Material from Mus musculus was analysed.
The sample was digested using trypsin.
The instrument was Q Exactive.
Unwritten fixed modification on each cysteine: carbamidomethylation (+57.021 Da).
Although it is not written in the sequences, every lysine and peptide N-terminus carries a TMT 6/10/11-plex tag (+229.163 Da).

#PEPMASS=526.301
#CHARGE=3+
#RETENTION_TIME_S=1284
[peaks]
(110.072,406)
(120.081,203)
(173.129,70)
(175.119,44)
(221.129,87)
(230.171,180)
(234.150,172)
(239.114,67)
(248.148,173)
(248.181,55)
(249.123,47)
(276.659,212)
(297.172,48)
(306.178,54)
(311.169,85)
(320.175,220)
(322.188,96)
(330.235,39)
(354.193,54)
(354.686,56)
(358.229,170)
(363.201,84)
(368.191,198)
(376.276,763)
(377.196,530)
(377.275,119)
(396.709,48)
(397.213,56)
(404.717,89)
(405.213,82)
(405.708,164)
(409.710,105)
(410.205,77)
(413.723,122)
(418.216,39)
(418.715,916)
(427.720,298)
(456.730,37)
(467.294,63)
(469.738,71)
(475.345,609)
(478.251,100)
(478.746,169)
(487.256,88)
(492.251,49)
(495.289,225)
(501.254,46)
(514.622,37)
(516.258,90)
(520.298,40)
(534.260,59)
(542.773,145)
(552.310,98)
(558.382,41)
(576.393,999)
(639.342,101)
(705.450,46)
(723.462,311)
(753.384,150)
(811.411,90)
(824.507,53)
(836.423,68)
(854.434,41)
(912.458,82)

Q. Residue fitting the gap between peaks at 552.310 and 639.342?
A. The gap amounts to 87.032; the matching residue is serine (S) at residue mass 87.032.

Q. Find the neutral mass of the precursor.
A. The neutral mass is 1575.881 Da, from (m/z − 1.00728) × 3.

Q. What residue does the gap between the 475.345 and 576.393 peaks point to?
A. A difference of 101.048 is observed; it matches threonine (T), residue mass 101.048.

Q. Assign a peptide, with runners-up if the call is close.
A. QHGSNTFTVK
Posterior probability: 99%

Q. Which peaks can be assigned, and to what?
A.
- immonium H, 110.07
- immonium F, 120.08
- internal TF-CO, 221.13
- intact tag, 230.17
- b2²⁺, 248.15
- internal TF, 249.12
- b3²⁺, 276.66
- b4-H2O²⁺, 311.17
- b4²⁺, 320.18
- a1, 330.24
- b1, 358.23
- b5-H2O²⁺, 368.19
- y1, 376.28
- b5²⁺, 377.20
- b6-H2O²⁺, 418.72
- b6²⁺, 427.72
- a2, 467.29
- y2, 475.35
- b7-H2O²⁺, 492.25
- b2, 495.29
- b7²⁺, 501.25
- p-H2O³⁺, 520.30
- b8-H2O²⁺, 542.77
- b3, 552.31
- y3-H2O, 558.38
- y3, 576.39
- b4, 639.34
- y4-H2O, 705.45
- y4, 723.46
- b5, 753.38
- y5, 824.51
- b6-H2O, 836.42
- b6, 854.43

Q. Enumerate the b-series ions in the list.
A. b1, b2, b3, b4, b5, b6 and b7.